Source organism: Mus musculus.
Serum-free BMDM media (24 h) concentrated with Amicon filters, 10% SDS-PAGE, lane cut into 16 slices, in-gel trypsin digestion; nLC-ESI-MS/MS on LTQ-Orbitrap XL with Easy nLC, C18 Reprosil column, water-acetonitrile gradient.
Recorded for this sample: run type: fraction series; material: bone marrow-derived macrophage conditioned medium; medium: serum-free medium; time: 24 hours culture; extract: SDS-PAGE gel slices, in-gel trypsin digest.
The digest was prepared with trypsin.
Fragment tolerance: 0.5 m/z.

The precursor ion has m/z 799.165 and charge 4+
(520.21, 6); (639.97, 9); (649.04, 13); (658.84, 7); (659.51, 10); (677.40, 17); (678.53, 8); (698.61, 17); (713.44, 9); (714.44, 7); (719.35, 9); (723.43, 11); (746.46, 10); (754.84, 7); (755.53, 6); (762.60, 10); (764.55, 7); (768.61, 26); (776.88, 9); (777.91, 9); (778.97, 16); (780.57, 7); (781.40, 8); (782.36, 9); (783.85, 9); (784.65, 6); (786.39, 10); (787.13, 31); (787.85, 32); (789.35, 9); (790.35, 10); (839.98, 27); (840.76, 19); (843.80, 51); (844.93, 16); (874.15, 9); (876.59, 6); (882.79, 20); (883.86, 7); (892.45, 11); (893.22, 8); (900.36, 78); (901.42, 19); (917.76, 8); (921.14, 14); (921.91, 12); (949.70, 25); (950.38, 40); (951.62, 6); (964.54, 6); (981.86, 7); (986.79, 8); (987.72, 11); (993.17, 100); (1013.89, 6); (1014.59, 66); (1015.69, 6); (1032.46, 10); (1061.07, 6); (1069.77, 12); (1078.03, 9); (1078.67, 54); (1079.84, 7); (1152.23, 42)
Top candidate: AM[Oxidation]SQDGASQFQEVILQELELSVKKELEK
How sure: 90%
Other possibilities: none
Calculated monoisotopic mass: 3192.6224 Da
Precursor neutral mass: 3192.631 Da
Stretches of unproven order: A1-Q4, G6-A7, S8-Q9, Q11-E12, Q16-E19, L20-K28
Peak identities: 787.13 is y13(2+) | 843.80 is y14(2+) | 900.36 is y15(2+) | 949.70 is y16(2+) | 1078.03 is y18(2+) | 719.35 is y18(3+) | 839.98 is y21(3+) | 882.79 is y23(3+) | 921.14 is y24(3+) | 677.40 is b7 | 892.45 is b9 | 754.84 is b14(2+) | 1061.07 is b19(2+) | 678.53 is b7+i